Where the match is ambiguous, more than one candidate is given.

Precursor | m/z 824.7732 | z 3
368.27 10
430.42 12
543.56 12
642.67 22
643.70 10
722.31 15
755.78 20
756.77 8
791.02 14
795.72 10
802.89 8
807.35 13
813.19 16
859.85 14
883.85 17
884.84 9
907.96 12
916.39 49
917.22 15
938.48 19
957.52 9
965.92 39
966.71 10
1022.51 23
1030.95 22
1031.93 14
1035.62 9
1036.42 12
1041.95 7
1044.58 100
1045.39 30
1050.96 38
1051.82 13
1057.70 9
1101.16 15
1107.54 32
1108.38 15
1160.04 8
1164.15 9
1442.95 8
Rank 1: NGTLPDPSSTTNQEFQIVLGILK, probability 0.90
Mods: none
Theoretical neutral mass: 2471.2908 Da
Intensity explained: 56%
Bonds covered: 11 of 22
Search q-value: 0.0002
Neutral mass: 2471.298 Da
Stretches of unproven order: N1-D6, P7-S9, T10-Q13, L22-K23
Assignments:
368.27: b4-H2O+
430.42: y4+
543.56: y5+
642.67: y6+
643.70: y6+ isotope
722.31: b14++
755.78: y7+
756.77: y7+ isotope
795.72: b15++
802.89: y14++
859.85: b16++
883.85: y8+
884.84: y8+ isotope
916.39: b17++
938.48: y17++
965.92: b18++
1030.95: y9+
1031.93: y9+ isotope
1041.95: b20-H2O++
1050.96: b20++
1107.54: b21++
1160.04: y10+
1442.95: b14+

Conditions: Sample source (organism): Selaginella moellendorffii. Recorded for this sample: run type: fraction series; material: green tissue; extract: native protein extract, size exclusion chromatography; fraction: SEC fraction 23. Enzyme: trypsin. Source instrument: Orbitrap Fusion Lumos. Low-resolution MS/MS; allow 0.5 m/z on fragment masses.